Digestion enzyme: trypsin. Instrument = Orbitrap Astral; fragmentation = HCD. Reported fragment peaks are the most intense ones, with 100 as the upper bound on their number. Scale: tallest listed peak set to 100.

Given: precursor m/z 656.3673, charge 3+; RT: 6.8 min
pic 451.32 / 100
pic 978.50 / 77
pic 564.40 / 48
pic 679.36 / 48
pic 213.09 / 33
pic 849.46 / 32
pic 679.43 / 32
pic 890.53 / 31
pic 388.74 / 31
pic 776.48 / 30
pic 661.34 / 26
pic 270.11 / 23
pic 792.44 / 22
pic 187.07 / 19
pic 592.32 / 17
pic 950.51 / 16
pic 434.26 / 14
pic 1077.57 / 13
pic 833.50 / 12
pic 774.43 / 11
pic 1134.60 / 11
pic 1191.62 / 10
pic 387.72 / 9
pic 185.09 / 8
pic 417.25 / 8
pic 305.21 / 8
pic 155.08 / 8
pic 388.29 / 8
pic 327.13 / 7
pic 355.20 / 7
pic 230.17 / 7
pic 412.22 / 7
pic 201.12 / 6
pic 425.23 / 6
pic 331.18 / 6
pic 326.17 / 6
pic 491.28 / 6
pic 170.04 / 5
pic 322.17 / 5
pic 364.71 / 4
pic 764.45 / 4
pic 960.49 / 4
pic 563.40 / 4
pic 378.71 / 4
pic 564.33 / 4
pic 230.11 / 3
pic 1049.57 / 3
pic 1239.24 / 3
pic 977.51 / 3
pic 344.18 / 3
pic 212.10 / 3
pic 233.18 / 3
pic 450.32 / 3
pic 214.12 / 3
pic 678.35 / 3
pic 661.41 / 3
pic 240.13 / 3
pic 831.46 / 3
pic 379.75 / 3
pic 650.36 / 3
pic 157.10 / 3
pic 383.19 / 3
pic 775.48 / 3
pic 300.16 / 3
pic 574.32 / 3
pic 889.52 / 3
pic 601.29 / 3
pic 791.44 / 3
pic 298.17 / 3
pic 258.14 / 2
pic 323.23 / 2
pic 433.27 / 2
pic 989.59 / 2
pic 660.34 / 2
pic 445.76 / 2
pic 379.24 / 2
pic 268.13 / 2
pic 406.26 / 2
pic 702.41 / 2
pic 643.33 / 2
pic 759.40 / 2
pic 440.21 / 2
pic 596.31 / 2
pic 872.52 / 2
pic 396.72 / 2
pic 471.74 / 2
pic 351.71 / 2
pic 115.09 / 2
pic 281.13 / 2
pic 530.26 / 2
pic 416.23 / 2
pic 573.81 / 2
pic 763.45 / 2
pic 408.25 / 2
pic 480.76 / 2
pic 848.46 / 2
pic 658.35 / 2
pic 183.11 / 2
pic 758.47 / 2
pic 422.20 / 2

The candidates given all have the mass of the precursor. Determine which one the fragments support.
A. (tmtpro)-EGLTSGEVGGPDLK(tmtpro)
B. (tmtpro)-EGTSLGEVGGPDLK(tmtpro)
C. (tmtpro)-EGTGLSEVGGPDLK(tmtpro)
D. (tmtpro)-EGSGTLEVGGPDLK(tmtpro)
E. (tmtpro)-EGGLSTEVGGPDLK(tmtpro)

Choose B, (tmtpro)-EGTSLGEVGGPDLK(tmtpro).

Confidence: very high
Peaks accounted for:
GP internal: 155.08
VG internal: 157.10
SL-H2O internal: 183.11
PD-CO internal: 185.09
GE internal: 187.07
SL internal: 201.12
GGP internal: 212.10
PD internal: 213.09
VGG internal: 214.12
SLG-H2O internal: 240.13
SLG internal: 258.14
GPD internal: 270.11
LGE internal: 300.16
whole tag: 305.21
PDL internal: 326.17
GGPD internal: 327.13
GPDL internal: 383.19
y4²⁺: 388.74
a1: 406.26
y5-H2O²⁺: 408.25
y5²⁺: 417.25
b1: 434.26
y6²⁺: 445.76
y1: 451.32
b2: 491.28
a3: 564.33
y2: 564.40
b3-H2O: 574.32
b3: 592.32
p-H2O³⁺: 650.36
b4-H2O: 661.34
y3-H2O: 661.41
b4: 679.36
y3: 679.43
y4-H2O: 758.47
a5: 764.45
b5-H2O: 774.43
y4: 776.48
b5: 792.44
y5: 833.50
b6: 849.46
y6-H2O: 872.52
y6: 890.53
a7: 950.51
b7-H2O: 960.49
b7: 978.50
y7: 989.59
a8: 1049.57
b8: 1077.57
b9: 1134.60
b10: 1191.62